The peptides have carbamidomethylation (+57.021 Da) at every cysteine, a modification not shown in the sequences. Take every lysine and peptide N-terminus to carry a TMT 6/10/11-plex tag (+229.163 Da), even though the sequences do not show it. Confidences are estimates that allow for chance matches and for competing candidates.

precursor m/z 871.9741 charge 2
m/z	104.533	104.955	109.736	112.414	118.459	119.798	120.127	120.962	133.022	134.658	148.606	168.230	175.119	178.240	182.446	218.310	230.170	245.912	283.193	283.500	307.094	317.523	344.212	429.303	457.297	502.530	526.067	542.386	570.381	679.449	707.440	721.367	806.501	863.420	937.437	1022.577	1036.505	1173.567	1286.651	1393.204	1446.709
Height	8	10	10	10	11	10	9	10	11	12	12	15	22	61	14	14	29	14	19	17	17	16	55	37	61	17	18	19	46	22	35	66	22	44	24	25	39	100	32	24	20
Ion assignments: y1 = 175.119 | tag ion = 230.170 | b1 = 344.212 | a2 = 429.303 | b2 = 457.297 | a3 = 542.386 | b3 = 570.381 | a4 = 679.449 | b4 = 707.440 | y7 = 721.367 | b5 = 806.501 | y9 = 937.437 | b7 = 1022.577 | y10 = 1036.505 | y11 = 1173.567 | y12 = 1286.651
Call: NLLHVTDTGVGMTR
Confidence in the match: almost certain, 99%
Modified residues: only the fixed ones; Elemental formula: C71[13C]4H128N21[15N]O23S; Calculated monoisotopic mass: 1741.9348 Da; Intensity explained: 60%; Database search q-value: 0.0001; Protein match: Histidine kinase/HSP90-like ATPase domain-containing protein (HSP90B1, A0ABI7Y6C6); Organism: Felis catus

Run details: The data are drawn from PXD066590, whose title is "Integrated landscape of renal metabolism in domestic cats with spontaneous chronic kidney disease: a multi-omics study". The sample was obtained from Felis catus. For digestion, trypsin was used. The peptides were measured on Orbitrap Fusion Lumos.